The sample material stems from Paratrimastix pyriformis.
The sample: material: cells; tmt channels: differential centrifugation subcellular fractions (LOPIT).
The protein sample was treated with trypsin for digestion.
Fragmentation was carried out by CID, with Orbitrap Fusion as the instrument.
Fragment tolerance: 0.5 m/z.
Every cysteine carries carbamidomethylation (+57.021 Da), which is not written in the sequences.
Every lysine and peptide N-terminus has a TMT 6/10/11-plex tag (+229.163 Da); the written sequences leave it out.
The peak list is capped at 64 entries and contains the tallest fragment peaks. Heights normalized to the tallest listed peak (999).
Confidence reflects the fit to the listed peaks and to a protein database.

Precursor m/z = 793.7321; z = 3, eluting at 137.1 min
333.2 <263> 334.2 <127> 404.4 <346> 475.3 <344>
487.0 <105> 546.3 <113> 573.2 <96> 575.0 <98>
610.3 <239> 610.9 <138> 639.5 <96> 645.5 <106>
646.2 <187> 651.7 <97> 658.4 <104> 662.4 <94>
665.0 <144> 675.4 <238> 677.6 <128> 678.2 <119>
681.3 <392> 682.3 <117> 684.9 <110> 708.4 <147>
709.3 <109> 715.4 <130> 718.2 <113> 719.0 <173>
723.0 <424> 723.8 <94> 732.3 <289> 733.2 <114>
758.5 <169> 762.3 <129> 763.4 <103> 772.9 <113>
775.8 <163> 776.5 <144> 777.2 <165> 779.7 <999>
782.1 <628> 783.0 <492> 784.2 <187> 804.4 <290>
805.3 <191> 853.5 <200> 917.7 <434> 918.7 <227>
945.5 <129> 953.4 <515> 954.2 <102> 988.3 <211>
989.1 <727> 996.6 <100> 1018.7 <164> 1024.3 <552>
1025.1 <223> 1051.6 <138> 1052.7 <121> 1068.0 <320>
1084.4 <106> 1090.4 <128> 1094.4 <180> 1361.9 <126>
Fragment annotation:
ion	m/z
y3	333.2
y4	404.4
y5	475.3
y6	546.3
b10(2+)	646.2
y7-17	658.4
y14(2+)	665.0
y7	675.4
b11(2+)	681.3
b12-18(2+)	723.0
b12(2+)	732.3
b13-18(2+)	779.7
y8	804.4
y8 isotope	805.3
b15(2+) or y9	917.7
b16(2+)	953.4
y10	1018.7
b18(2+)	1024.3
b7	1051.6
b11	1361.9
Potential peptides:
* WAFSSENPAAATLEEAAASAR (high, 99%)
Modifications: only the fixed ones
Monoisotopic mass: 2378.1705 Da
Precursor mass error: +1.6 ppm
Explained intensity: 45%
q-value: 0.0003
Protein match: Phthiocerol synthesis polyketide synthase type I PpsE (PAPYR_3712, A0ABQ8ULC0)
Order taken from the database: W1-N7, P8-A10, S19-R21